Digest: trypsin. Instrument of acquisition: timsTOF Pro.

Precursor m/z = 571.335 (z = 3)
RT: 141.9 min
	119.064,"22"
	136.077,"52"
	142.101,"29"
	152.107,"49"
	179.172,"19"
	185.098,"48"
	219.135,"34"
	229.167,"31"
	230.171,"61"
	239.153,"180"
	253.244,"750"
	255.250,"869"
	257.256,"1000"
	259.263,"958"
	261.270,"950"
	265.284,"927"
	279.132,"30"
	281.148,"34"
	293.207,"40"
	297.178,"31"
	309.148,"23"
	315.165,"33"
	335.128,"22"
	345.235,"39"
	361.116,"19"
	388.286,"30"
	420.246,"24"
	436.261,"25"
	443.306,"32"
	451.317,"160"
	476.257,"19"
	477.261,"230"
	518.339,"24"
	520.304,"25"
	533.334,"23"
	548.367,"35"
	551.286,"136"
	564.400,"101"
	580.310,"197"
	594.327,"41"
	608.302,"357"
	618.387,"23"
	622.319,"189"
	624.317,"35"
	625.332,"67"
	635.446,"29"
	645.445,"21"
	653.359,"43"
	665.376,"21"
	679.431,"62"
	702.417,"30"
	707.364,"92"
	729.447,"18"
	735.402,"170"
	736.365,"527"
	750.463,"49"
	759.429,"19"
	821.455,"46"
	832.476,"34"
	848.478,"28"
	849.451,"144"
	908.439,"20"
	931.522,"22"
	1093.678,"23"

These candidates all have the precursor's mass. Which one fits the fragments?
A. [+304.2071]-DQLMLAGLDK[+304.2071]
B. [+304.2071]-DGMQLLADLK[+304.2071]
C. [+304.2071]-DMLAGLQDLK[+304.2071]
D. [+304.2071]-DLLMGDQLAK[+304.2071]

Candidate B: [+304.2071]-DGMQLLADLK[+304.2071]. Matches among the b and y ions: 3 for A, 9 for B, 6 for C and 4 for D.

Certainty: confident, 99%
Marked peaks: {"736.365": "b_4", "608.302": "b_3", "477.261": "b_2", "580.310": "a_3", "451.317": "y_1", "849.451": "b_5", "564.400": "y_2", "679.431": "y_3", "750.463": "y_4", "821.455": "a_5", "420.246": "b_1"}